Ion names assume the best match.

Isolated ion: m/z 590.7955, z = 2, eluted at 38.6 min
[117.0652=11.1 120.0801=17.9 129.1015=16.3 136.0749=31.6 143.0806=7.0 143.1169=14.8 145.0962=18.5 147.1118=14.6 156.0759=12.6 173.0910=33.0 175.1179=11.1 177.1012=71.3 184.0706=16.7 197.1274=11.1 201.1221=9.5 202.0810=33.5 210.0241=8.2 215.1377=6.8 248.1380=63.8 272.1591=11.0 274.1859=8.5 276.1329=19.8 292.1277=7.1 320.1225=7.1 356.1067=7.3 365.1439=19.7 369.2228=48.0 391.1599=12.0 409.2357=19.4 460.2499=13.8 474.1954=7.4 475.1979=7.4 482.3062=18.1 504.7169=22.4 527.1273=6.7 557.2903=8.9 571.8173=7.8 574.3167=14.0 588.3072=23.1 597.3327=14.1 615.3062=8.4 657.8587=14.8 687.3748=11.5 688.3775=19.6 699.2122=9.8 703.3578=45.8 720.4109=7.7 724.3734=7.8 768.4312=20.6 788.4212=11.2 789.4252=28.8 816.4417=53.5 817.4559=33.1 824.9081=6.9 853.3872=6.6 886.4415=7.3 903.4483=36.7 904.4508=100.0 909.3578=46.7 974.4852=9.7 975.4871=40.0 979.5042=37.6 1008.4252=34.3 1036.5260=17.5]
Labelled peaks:
  147.11 y1+
  574.32 y5+
  703.36 y6+
  816.44 y7+
  979.50 y8+
  1036.53 y9+
  202.08 b2+
  365.14 b3+
  129.10 y1-H2O+
  557.29 y5-NH3+
  184.07 b2-H2O+
  117.07 a1+
  136.07 immonium Y
Best candidate: [Carbamidomethyl]-SGYIEANELK (75%)
Measured neutral mass: 1179.576 Da

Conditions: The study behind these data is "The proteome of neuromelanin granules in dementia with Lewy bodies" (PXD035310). The sample comes from Homo sapiens. The peptides come from proteins digested with trypsin. Spectra from Orbitrap Fusion Lumos, fragmentation method HCD.